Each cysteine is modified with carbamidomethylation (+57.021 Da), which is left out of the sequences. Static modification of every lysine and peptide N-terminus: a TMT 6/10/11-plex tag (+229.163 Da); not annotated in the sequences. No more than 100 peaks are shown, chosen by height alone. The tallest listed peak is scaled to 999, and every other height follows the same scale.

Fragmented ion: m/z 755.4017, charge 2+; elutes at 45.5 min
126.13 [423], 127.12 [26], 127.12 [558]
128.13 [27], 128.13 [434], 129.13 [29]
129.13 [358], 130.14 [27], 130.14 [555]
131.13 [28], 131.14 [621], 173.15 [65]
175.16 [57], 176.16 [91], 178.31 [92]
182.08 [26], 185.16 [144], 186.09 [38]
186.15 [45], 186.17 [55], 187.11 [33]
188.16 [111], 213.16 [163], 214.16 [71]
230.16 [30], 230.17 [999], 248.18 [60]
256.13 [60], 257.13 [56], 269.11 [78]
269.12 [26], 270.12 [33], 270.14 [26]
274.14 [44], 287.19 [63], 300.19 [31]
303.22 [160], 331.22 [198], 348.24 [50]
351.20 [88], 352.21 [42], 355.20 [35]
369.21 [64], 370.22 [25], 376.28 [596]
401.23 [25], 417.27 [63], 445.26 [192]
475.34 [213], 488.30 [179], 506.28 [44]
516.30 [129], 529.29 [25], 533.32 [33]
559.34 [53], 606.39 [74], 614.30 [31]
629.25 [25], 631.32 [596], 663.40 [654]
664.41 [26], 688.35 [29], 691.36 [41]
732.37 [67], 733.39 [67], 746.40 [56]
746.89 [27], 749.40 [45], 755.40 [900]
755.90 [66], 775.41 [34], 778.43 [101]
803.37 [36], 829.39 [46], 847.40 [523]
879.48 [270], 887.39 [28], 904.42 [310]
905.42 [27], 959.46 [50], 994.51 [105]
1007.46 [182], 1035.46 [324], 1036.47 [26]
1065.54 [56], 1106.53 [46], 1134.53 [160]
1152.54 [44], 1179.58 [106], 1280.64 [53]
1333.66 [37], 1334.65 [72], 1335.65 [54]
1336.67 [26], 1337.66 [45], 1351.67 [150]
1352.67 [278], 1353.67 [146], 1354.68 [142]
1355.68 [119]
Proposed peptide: TNADTDGMVK, 99%
Monoisotopic mass: 1508.7910 Da; Precursor error: -1.5 ppm; Cleavages seen: 9 of 9; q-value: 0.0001; Measured neutral mass: 1508.789 Da
Peaks accounted for: 230.17 whole tag; 755.40 p++; 663.40 y4; 131.14 tag reporter; 376.28 y1; 631.32 b4; 127.12 tag reporter; 130.14 tag reporter; 847.40 b6; 128.13 tag reporter; 126.13 tag reporter; 129.13 tag reporter; 1035.46 b8; 904.42 b7; 879.48 y6; 475.34 y2; 331.22 b1; 445.26 b2; 1007.46 a8; 488.30 a3; 1134.53 b9; 303.22 a1; 516.30 b3; 1179.58 y9; 994.51 y7; 778.43 y5; 606.39 y3; 732.37 b5; 755.90 p++ isotope; 417.27 a2; 746.40 p-H2O++; 1065.54 y8; 1106.53 a9; 829.39 b6-H2O; 186.09 NA internal; 614.30 b4-NH3; 129.13 tag reporter; 131.13 tag reporter; 887.39 b7-NH3; 128.13 tag reporter; 130.14 tag reporter; 905.42 b7 isotope; 1036.47 b8 isotope; 664.41 y4 isotope; 127.12 tag reporter

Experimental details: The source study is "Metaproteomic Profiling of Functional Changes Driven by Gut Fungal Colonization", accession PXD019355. Organism of origin: Mus musculus. Jejunal tissue lysed by bead-beating, trypsin digested, TMT 6-plex labelled, C18 nanoLC 120 min gradient, Orbitrap Fusion Lumos with MS2 and MS3 (SPS) acquisition. Sample details: material: jejunal tissue. Peptides were produced with trypsin as the protease. The instrument in this experiment was Orbitrap Fusion Lumos; ions were fragmented by HCD.